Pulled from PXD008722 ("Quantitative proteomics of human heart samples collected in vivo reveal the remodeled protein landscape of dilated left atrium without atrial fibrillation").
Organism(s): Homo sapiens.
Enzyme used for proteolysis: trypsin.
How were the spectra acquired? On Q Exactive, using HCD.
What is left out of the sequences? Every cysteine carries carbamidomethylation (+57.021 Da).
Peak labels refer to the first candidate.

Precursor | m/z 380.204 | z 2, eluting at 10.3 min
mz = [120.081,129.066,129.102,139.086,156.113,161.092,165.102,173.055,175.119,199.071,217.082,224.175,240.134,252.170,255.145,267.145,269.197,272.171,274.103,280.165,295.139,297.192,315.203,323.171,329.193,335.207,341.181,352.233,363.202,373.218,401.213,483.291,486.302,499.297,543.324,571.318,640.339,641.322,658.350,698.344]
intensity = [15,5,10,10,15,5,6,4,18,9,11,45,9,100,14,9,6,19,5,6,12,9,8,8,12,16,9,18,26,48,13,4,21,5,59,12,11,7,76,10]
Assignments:
m/z 658.35: y(6)
m/z 543.32: y(5)
m/z 373.22: y(3)
m/z 486.30: y(4)
m/z 272.17: y(2)
m/z 175.12: y(1)
m/z 255.15: y(2)-NH3
m/z 640.34: y(6)-H2O
m/z 217.08: b(2)
m/z 199.07: b(2)-H2O
m/z 641.32: y(6)-NH3
m/z 274.10: b(3)
m/z 173.06: int(N(+0.98)G)
Best candidate: TN(+0.98)GITPR
Estimated confidence: 0.99
Also possible: -
PTMs: deamidation on N2; Formula: C31H54N10O12; Share of listed intensity explained: 43%; Bond coverage: 6 of 6; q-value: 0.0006